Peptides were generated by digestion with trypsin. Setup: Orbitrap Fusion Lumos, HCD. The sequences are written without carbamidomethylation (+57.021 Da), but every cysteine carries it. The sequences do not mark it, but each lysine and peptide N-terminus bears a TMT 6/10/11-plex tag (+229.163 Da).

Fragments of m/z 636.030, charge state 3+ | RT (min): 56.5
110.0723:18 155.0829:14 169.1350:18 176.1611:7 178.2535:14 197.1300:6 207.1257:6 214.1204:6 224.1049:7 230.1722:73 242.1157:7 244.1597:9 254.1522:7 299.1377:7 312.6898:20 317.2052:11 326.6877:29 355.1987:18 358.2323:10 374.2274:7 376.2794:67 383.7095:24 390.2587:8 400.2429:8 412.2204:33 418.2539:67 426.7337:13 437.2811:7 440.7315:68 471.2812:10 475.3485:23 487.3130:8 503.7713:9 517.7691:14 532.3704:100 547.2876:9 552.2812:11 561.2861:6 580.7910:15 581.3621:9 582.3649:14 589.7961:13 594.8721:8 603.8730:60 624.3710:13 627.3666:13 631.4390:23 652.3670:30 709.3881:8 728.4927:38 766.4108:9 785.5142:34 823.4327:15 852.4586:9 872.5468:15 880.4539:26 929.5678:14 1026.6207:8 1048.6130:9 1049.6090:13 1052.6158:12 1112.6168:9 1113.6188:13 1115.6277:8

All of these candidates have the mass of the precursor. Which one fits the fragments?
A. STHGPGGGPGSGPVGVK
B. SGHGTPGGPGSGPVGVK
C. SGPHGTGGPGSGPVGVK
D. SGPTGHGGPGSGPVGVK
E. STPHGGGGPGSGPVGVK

Option E: STPHGGGGPGSGPVGVK. Match counts for b and y ions: 22 for A, 20 for B, 21 for C, 21 for D and 24 for E.

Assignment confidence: 0.99
Peak identities:
  532.37 y3+
  230.17 whole tag
  440.73 b8++
  418.25 b2+
  376.28 y1+
  728.49 y5+
  785.51 y6+
  412.22 b7++
  652.37 b4+
  326.69 b4++
  880.45 b8+
  383.71 b6++
  631.44 y4+
  475.35 y2+
  355.20 b5++
  169.14 internal PV-CO
  110.07 immonium H
  580.79 b12-H2O++
  823.43 b7+
  872.55 y7+
  155.08 internal GP
  517.77 b10++
  929.57 y8+
  624.37 a4+
  589.80 b12++
  552.28 b11-H2O++
  317.21 b1+
  852.46 a8+
  766.41 b6+
  1026.62 y9+
  400.24 b2-H2O+
  709.39 b5+
  390.26 a2+
  487.31 a3+
  224.10 internal PGS-H2O
  242.12 internal PGS
  254.15 internal GPV
  299.14 internal GPGS
  197.13 internal PV
  561.29 b11++